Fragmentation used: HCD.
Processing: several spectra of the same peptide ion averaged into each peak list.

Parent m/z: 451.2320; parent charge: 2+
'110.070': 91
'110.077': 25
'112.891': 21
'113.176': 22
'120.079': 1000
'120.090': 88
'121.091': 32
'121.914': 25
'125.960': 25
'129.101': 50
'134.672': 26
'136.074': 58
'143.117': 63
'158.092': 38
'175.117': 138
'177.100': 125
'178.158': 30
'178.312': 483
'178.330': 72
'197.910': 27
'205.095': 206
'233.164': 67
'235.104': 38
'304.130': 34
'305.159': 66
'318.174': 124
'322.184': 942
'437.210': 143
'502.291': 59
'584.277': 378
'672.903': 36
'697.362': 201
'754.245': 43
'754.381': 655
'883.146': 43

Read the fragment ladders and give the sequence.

Neutral precursor mass: 900.449 Da, from m/z 451.2320 at charge 2+.

With water plus a proton (19.018) as the starting point, the y ladder from the C-terminus reads:
y1 175.117: +156.099 = R
y2 322.184: +147.067 = F
y3 437.210: +115.026 = D
y4 584.277: +147.067 = F
y5 697.362: +113.085 = L/I
y6 754.381: +57.019 = G
Subtracting the last y ion from MH+: 147.08 = F

The b-ion series, read from the N-terminus, with a start of 1.007 (one proton):
b2 205.095: +204.088 = a gap that may be F + G (this step gives no order)
b3 318.174: +113.079 = L/I

The matching sequence is FGLFDFR, which has a calculated mass of 900.449 Da. The mass differences alone cannot distinguish L from I.

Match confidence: firm, 99%
Fragment ions:
120.079: immonium F
322.184: y2
754.381: y6
584.277: y4
205.095: b2
697.362: y5
437.210: y3
175.117: y1
177.100: a2
318.174: b3
305.159: y2-NH3
158.092: y1-NH3